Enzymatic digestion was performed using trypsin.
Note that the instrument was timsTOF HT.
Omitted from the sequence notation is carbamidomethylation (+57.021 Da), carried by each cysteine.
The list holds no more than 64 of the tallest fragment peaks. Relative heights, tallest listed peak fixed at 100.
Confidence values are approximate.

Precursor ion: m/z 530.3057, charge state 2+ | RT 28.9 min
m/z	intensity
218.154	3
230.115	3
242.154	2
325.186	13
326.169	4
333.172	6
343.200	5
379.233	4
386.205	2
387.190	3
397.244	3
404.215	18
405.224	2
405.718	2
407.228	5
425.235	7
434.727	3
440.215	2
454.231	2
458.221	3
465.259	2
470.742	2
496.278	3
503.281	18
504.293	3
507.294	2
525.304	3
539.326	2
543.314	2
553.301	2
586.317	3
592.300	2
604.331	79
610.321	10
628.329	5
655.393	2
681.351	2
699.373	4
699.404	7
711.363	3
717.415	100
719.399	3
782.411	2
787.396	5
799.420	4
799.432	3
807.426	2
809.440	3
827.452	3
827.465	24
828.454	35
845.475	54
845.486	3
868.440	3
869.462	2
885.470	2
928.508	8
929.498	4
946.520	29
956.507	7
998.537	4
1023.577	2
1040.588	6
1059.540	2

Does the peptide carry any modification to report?
No, nothing to report.

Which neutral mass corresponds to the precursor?
1058.597 Da; that is (m/z − 1.00728) times 2.

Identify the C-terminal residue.
Residue: lysine (K).

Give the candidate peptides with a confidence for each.
LTQLTVADAK (confidence 0.99)

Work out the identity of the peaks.
| m/z | ion |
|---|---|
| 717.415 | y7 |
| 604.331 | y6 |
| 845.475 | y8 |
| 828.454 | y8-NH3 |
| 946.520 | y9 |
| 827.465 | y8-H2O |
| 404.215 | y4 |
| 503.281 | y5 |
| 325.186 | b3-H2O |
| 928.508 | y9-H2O |
| 699.404 | y7-H2O |
| 333.172 | y3 |
| 343.200 | b3 |
| 929.498 | y9-NH3 |
| 326.169 | b3-NH3 |
| 387.190 | y4-NH3 |
| 230.115 | internal-TQ |
| 218.154 | y2 |
| 586.317 | y6-H2O |
| 386.205 | y4-H2O |
| 539.326 | b5-H2O |

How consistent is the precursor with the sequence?
The error is -0.3 ppm relative to the theoretical m/z of 530.3059.

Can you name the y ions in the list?
y2, y3, y4, y5, y6, y7, y8 and y9.